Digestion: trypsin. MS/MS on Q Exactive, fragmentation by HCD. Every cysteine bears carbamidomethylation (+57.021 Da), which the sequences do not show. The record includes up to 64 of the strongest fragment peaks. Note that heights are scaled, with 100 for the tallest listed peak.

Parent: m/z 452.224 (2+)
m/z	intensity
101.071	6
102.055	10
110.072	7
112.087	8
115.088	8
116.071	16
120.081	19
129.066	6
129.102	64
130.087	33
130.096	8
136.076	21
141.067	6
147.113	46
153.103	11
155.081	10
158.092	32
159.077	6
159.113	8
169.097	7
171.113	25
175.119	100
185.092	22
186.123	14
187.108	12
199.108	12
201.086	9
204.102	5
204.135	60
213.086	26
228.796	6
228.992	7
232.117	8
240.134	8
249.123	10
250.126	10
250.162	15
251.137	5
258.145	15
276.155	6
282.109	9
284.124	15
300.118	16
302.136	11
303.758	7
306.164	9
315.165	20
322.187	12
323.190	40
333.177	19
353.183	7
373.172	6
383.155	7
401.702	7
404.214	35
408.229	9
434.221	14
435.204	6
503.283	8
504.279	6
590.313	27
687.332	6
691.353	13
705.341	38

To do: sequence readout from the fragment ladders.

The uncharged mass of the precursor at m/z 452.224 (2+) is 902.433 Da.

y ions read from the C-terminal end; the starting point is water plus a proton (19.018):
y1 147.113: +128.095 = K
y2 204.135: +57.022 = G
y3 333.177: +129.042 = E
y4 404.214: +71.037 = A
y5 503.283: +99.069 = V
y6 590.313: +87.030 = S
y7 705.341: +115.028 = D
Intact peptide (MH+) less the final y ion: 198.10 = a gap, perhaps P + T

These steps get as far as {198.10}DSVAEGK, leaving the gaps open.

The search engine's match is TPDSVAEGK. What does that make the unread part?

198.10 = TP (calculated 198.100)
Total: 902.435 Da calculated, 902.433 Da from the precursor.

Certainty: 99%
Peak assignments: 102.06 [imm. E] | 129.10 [y1-H2O] | 130.09 [y1-NH3] | 147.11 [y1] | 171.11 [a2] | 186.12 [y2-H2O] | 187.11 [y2-NH3] | 199.11 [b2] | 204.14 [y2] | 240.13 [internal SVA-H2O] | 258.15 [internal SVA] | 282.11 [internal PDS-H2O] | 284.12 [internal DSV-H2O] | 300.12 [internal PDS] | 302.14 [internal DSV] | 315.17 [y3-H2O] | 333.18 [y3] | 373.17 [internal DSVA] | 383.16 [b4-H2O] | 401.70 [y8^2] | 404.21 [y4] | 503.28 [y5] | 590.31 [y6] | 687.33 [y7-H2O] | 705.34 [y7]